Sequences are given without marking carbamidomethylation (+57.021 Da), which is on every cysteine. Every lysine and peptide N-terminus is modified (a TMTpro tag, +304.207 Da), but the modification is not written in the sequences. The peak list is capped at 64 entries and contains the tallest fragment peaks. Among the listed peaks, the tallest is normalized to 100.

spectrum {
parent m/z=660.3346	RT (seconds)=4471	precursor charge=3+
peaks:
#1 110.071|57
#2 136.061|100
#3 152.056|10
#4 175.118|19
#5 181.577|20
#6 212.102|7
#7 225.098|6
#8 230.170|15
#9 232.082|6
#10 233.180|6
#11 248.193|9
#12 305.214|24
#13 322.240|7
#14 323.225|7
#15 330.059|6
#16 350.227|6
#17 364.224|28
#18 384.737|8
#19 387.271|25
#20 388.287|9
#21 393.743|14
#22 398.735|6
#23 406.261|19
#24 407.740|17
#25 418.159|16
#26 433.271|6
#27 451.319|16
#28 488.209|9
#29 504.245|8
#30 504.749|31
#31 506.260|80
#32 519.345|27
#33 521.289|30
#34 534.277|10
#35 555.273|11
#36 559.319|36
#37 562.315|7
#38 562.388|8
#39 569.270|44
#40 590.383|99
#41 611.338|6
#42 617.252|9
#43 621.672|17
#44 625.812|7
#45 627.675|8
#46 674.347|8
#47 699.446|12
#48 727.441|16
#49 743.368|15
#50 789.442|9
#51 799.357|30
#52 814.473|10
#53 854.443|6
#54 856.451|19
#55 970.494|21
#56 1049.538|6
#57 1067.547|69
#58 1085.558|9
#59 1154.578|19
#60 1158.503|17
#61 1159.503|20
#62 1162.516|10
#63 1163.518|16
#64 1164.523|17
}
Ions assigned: 110.07 [imm H], 175.12 [y1], 212.10 [PN internal], 225.10 [HS internal], 305.21 [tag ion], 364.22 [b4++], 387.27 [y3], 398.74 [b5-H2O++], 406.26 [b1], 407.74 [b5++], 519.35 [b2], 534.28 [y10-H3PO4++], 559.32 [y5], 562.39 [a3], 590.38 [b3], 627.68 [precursor-H3PO4+++], 674.35 [y6], 699.45 [a4], 727.44 [b4], 743.37 [y7-H3PO4], 814.47 [b5], 856.45 [y8-H3PO4], 970.49 [y9-H3PO4], 1067.55 [y10-H3PO4], 1154.58 [y11-H3PO4]
Assignment: TLAHSPNLS[+79.9663]DGDLVR, 99%
Modifications: phosphorylation on S9
Theoretical neutral mass: 1977.9846 Da
Matched intensity: 47%
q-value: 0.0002
Species: Mus musculus

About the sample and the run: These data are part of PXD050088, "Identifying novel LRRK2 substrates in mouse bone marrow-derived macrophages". The sample material stems from Mus musculus. Recorded for this sample: material: bone marrow-derived macrophages. Peptides were produced with trypsin as the protease. Mass spectrometer Orbitrap Eclipse, fragmentation HCD.